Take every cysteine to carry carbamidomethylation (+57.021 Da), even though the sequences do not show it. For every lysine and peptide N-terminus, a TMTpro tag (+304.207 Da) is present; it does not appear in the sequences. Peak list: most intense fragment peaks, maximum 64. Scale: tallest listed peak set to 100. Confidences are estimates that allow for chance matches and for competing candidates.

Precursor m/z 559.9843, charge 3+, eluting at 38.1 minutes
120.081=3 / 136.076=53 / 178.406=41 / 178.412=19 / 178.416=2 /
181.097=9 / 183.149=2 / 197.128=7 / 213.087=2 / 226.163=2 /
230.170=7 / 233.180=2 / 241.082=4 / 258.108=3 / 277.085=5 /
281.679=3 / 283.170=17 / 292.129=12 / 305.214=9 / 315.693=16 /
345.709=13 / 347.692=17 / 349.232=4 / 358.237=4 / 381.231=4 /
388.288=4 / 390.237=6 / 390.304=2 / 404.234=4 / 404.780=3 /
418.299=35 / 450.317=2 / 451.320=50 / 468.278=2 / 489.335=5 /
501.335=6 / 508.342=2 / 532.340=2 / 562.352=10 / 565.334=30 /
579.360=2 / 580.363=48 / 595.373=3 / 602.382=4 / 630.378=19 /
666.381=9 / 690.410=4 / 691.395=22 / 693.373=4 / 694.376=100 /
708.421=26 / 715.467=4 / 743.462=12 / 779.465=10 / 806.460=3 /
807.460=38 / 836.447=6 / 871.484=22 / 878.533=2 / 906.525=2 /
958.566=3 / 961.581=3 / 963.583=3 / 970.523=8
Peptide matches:
  LM(ox)EIYQEK	firm, 99%
Matched intensity: 71%
Cleavages seen: 7 of 7
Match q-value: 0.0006
Protein match: Stalled ribosome sensor GCN1 (GCN1, Q92616)
Protein's organism: Homo sapiens
Measured neutral mass: 1676.931 Da
Ion assignments:
- y1, 451.320
- y1^2, 226.163
- y2, 580.363
- y3, 708.421
- y4, 871.484
- b1, 418.299
- b2, 565.334
- b3, 694.376
- b4, 807.460
- b5, 970.523
- y2-H2O, 562.352
- y2-H2O^2, 281.679
- y3-H2O, 690.410
- y3-NH3, 691.395
- y3-H2O^2, 345.709
- b2-CH4SO, 501.335
- b3-CH4SO, 630.378
- b4-CH4SO, 743.462
- b5-CH4SO, 906.525
- a1, 390.304
- a3, 666.381
- a4, 779.465
- internal QE, 258.108
- internal M(ox)E, 277.085
- internal YQ, 292.129
- imm(Y), 136.076
- intact tag, 305.214

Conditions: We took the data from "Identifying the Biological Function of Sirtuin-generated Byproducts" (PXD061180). The sample was sourced from Homo sapiens. Experimental condition: strain: HCT116; material: cell lysate; extract: soluble fraction after 48-58 °C heat gradient; multiplexed treatments: water control, O-acetyl-ADP-ribose, ADP-ribose, nicotinamide, NAD, AMP (1 mM each). The peptides come from proteins digested with trypsin. These are HCD spectra acquired on Orbitrap Fusion Lumos.